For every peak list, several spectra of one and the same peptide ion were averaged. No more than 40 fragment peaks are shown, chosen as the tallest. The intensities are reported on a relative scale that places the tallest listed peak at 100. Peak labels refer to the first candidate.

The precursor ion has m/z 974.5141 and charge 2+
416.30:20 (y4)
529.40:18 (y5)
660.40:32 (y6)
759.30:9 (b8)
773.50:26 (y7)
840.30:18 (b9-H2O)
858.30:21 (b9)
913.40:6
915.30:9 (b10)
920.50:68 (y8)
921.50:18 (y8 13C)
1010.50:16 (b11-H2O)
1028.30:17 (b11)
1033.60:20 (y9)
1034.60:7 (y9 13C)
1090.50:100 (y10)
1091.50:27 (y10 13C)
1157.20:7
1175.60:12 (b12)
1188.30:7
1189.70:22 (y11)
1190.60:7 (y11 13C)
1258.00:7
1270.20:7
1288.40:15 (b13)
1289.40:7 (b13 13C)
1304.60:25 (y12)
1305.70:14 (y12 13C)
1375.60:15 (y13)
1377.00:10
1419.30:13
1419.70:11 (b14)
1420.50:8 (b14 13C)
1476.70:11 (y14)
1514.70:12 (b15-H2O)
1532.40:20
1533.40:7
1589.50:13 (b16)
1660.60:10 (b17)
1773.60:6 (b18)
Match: AVDDATADVGIFLMLGALR [0.99]
Mods: none | Protein match: Putative 2-hydroxyacid dehydrogenase UNK4.10 (SPAC2E11.10, O14075) | Stretches of unproven order: A1-A5

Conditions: Origin (species): Schizosaccharomyces pombe. Method used for fragmentation: CID. The fragment scans are low resolution (about ±0.5 m/z).